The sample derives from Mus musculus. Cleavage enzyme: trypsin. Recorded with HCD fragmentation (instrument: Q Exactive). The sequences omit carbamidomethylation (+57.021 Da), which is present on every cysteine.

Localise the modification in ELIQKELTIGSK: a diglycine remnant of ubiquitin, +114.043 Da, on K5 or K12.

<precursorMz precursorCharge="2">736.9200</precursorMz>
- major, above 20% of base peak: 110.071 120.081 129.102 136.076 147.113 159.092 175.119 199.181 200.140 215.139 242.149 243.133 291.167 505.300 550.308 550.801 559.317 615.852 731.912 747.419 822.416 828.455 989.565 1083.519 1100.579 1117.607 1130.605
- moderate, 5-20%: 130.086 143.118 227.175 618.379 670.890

K5 fits y1 at 147.113, y3 at 291.167 and y7 at 747.419; the alternative, K12, fails to. The site of modification is K5; the peptide is ELIQK(+114.04)ELTIGSK.

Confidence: secure, 99%
What each peak is:
  129.102 y1-H2O
  130.086 y1-NH3
  147.113 y1
  199.181 int. LI-CO
  215.139 a2
  227.175 int. LI
  242.149 int. IQ
  243.133 b2
  291.167 y3
  505.300 y5
  550.308 y9-H2O²⁺
  550.801 y9-NH3²⁺
  559.317 y9²⁺
  615.852 y10²⁺
  618.379 y6
  747.419 y7
  989.565 y8
  1100.579 y9-NH3
  1117.607 y9